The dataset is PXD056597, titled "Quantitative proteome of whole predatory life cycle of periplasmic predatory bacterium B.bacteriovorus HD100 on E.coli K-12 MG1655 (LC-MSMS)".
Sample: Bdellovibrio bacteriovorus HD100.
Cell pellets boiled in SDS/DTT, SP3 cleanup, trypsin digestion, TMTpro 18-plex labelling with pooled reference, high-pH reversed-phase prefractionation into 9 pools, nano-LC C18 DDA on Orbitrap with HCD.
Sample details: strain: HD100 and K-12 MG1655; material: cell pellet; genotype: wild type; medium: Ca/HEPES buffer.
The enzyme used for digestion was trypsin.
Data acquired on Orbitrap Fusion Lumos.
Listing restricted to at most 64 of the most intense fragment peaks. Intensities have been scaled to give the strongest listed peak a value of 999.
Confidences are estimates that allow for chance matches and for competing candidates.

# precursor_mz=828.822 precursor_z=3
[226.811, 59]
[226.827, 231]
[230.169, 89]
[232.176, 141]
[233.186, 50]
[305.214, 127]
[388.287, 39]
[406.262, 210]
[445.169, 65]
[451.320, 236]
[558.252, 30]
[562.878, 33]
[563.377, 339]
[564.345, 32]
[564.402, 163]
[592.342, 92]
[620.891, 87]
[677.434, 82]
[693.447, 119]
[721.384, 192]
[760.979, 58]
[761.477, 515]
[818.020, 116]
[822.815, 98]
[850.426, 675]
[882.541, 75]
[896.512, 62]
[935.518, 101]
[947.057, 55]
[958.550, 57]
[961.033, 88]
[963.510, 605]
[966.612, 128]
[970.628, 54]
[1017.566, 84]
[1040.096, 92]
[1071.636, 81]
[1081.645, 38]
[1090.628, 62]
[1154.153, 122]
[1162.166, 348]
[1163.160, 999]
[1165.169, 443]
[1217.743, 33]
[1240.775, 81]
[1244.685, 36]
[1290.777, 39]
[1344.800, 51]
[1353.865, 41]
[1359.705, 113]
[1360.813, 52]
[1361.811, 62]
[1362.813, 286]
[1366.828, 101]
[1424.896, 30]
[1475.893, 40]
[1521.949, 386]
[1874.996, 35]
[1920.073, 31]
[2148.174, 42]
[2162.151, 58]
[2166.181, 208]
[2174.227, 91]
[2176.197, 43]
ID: [+304.2071]-TWEEIPALDK[+304.2071]ELK[+304.2071]
Confidence: 99%
Mods: a TMTpro tag on the N-terminus, a TMTpro tag on K10 and a TMTpro tag on K13
Bond coverage: 12 of 12
Protein: Maltose/maltodextrin-binding periplasmic protein (malE, P0AEX9)
Observed mass: 2483.444 Da
Fragment matches: 305.214 -> whole tag, 406.262 -> b(1), 445.169 -> internal WEE, 451.320 -> y(1), 558.252 -> internal WEEI, 563.377 -> y(4)++, 564.345 -> a(2), 564.402 -> y(2), 592.342 -> b(2), 620.891 -> y(5)++, 677.434 -> y(6)++, 693.447 -> y(3), 721.384 -> b(3), 761.477 -> y(8)++, 818.020 -> y(9)++, 822.815 -> p-H2O+++, 850.426 -> b(4), 882.541 -> y(10)++, 896.512 -> b(10)++, 935.518 -> a(5), 947.057 -> y(11)++, 958.550 -> internal PALDK[+304.2071]E, 961.033 -> b(11)++, 963.510 -> b(5), 1017.566 -> b(12)++, 1040.096 -> y(12)++, 1240.775 -> y(5), 1244.685 -> b(8), 1353.865 -> y(6), 1359.705 -> b(9), 1424.896 -> y(7), 1521.949 -> y(8)